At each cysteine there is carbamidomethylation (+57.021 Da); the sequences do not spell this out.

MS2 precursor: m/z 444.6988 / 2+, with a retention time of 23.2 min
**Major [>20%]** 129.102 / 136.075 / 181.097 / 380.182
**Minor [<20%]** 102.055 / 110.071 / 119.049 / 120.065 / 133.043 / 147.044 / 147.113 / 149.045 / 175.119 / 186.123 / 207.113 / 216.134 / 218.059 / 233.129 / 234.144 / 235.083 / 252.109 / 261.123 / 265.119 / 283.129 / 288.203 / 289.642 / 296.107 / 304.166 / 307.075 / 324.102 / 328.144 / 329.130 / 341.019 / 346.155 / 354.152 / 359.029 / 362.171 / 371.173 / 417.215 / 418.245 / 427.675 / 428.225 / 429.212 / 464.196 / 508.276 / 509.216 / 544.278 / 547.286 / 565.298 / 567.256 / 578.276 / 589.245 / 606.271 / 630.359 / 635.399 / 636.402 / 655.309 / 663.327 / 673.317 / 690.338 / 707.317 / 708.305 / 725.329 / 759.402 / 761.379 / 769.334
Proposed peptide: YCGKPYT
Chance of being right: 0.99
Mods: only the fixed ones | Monoisotopic mass: 887.3847 Da | Precursor mass error: -1.9 ppm | Share of listed intensity explained: 65% | Protein's organism: Homo sapiens | Residues the ladder does not order: none
What each peak is: 102.06 = y1-H2O, 120.07 = y1, 133.04 = Imm-C(cam), 136.08 = Imm-Y, 186.12 = int. GK, 218.06 = int. CG, 233.13 = int. PY-CO, 261.12 = int. PY, 265.12 = y2-H2O, 283.13 = y2, 296.11 = a2, 324.10 = b2, 346.16 = int. CGK, 362.17 = y3-H2O, 380.18 = y3, 508.28 = y4, 509.22 = b4, 547.29 = y5-H2O, 565.30 = y5, 578.28 = a5, 589.25 = b5-NH3, 606.27 = b5, 707.32 = y6-H2O, 708.31 = y6-NH3, 725.33 = y6, 769.33 = b6

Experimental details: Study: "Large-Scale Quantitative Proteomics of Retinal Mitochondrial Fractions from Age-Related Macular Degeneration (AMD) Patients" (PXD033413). Sample species: Homo sapiens. Experimental condition: material: retinal pigment epithelium, organelle-enriched fraction; clinical group: no AMD (Minnesota Grading System stage 1). Digested with trypsin. Mass spectrometer used: Orbitrap Fusion Lumos.